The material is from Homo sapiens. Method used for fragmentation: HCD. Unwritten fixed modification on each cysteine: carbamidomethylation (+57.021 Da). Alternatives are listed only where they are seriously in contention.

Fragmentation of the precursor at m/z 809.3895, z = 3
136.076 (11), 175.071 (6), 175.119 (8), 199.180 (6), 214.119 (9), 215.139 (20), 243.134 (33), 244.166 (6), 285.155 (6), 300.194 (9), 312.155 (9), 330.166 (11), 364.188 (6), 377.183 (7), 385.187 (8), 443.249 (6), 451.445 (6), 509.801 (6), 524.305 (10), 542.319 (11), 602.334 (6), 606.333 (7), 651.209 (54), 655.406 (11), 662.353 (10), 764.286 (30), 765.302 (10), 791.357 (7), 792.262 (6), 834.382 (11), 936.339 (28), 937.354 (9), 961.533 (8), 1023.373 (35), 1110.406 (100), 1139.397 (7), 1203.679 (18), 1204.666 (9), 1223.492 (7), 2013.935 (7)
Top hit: LESLVLTYVNAISSGDLPCMEN(+0.98) (high)
Precursor mass error: +3.0 ppm
Intensity explained: 76%
Fragment annotation:
136.076 11 imm Y
175.071 6 int. SS
175.119 8 unassigned
199.180 6 unassigned
214.119 9 int. VN
215.139 20 a2
243.134 33 b2
244.166 6 unassigned
285.155 6 int. VNA
300.194 9 int. SLV
312.155 9 b3-H2O
330.166 11 b3
364.188 6 int. TYV
377.183 7 int. YVN
385.187 8 unassigned
443.249 6 b4
451.445 6 unassigned
509.801 6 unassigned
524.305 10 b5-H2O
542.319 11 b5
602.334 6 unassigned
606.333 7 unassigned
651.209 54 y5
655.406 11 b6
662.353 10 unassigned
764.286 30 y6
765.302 10 unassigned
791.357 7 unassigned
792.262 6 unassigned
834.382 11 unassigned
936.339 28 y8
937.354 9 unassigned
961.533 8 unassigned
1023.373 35 y9
1110.406 100 y10
1139.397 7 unassigned
1203.679 18 b11
1204.666 9 unassigned
1223.492 7 y11
2013.935 7 unassigned